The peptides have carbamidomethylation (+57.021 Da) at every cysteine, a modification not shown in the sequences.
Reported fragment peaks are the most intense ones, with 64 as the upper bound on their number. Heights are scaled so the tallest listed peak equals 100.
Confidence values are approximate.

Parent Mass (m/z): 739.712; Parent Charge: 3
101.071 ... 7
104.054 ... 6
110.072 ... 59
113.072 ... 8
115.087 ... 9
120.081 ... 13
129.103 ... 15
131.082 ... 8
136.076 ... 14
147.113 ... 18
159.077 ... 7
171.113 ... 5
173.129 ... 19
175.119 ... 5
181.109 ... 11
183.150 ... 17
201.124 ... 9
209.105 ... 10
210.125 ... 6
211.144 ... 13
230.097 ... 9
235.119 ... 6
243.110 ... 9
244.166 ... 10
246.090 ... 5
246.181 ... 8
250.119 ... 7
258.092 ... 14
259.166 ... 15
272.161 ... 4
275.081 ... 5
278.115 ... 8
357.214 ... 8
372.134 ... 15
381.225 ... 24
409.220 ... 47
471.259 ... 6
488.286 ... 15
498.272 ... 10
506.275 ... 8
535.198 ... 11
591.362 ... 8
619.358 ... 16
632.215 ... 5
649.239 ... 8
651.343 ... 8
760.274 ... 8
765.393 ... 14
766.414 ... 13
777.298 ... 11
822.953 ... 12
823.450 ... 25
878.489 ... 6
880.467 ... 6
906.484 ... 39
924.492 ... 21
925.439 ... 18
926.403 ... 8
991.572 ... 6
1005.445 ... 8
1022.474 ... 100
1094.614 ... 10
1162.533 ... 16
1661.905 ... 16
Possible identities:
1. SIAHPIFGTIGTPCNYNQVK [0.99]
PTMs: only the fixed ones; Molecular formula: C99H153N27O29S; Monoisotopic mass: 2216.1048 Da; Share of listed intensity explained: 82%; Cleavages seen: 14 of 19; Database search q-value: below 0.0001; Residues whose order the peaks leave open: S1-I2, F7-G8, I10-G11, P13-C14, N17-Q18
Assignments:
101.071 ... 7 [imm(Q)]
104.054 ... 6 [?]
110.072 ... 59 [imm(H)]
113.072 ... 8 [?]
115.087 ... 9 [?]
120.081 ... 13 [imm(F)]
129.103 ... 15 [y1-H2O+]
131.082 ... 8 [internal GT-CO]
136.076 ... 14 [imm(Y)]
147.113 ... 18 [y1+]
159.077 ... 7 [internal GT]
171.113 ... 5 [internal IG]
173.129 ... 19 [a2+]
175.119 ... 5 [?]
181.109 ... 11 [internal AH-CO]
183.150 ... 17 [internal PI-CO]
201.124 ... 9 [b2+]
209.105 ... 10 [internal AH]
210.125 ... 6 [?]
211.144 ... 13 [internal PI]
230.097 ... 9 [internal PC-CO]
235.119 ... 6 [internal HP]
243.110 ... 9 [internal NQ]
244.166 ... 10 [a3+]
246.090 ... 5 [?]
246.181 ... 8 [y2+]
250.119 ... 7 [internal NY-CO]
258.092 ... 14 [internal PC]
259.166 ... 15 [?]
272.161 ... 4 [b3+]
275.081 ... 5 [internal CN]
278.115 ... 8 [internal NY]
357.214 ... 8 [y3-NH3+]
372.134 ... 15 [internal PCN]
381.225 ... 24 [a4+]
409.220 ... 47 [b4+]
471.259 ... 6 [y4-NH3+]
488.286 ... 15 [y4+]
498.272 ... 10 [?]
506.275 ... 8 [b5+]
535.198 ... 11 [internal PCNY]
591.362 ... 8 [a6+]
619.358 ... 16 [b6+]
632.215 ... 5 [?]
649.239 ... 8 [internal PCNYN]
651.343 ... 8 [y5+]
760.274 ... 8 [?]
765.393 ... 14 [y6+]
766.414 ... 13 [?]
777.298 ... 11 [internal PCNYNQ]
822.953 ... 12 [?]
823.450 ... 25 [b8+]
878.489 ... 6 [?]
880.467 ... 6 [?]
906.484 ... 39 [b9-H2O+]
924.492 ... 21 [b9+]
925.439 ... 18 [?]
926.403 ... 8 [?]
991.572 ... 6 [?]
1005.445 ... 8 [y8-NH3+]
1022.474 ... 100 [y8+]
1094.614 ... 10 [b11+]
1162.533 ... 16 [y10-H2O+]
1661.905 ... 16 [?]

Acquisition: Sample conditions: material: cell pellet. The protease used was trypsin. Analysis was carried out on Q Exactive.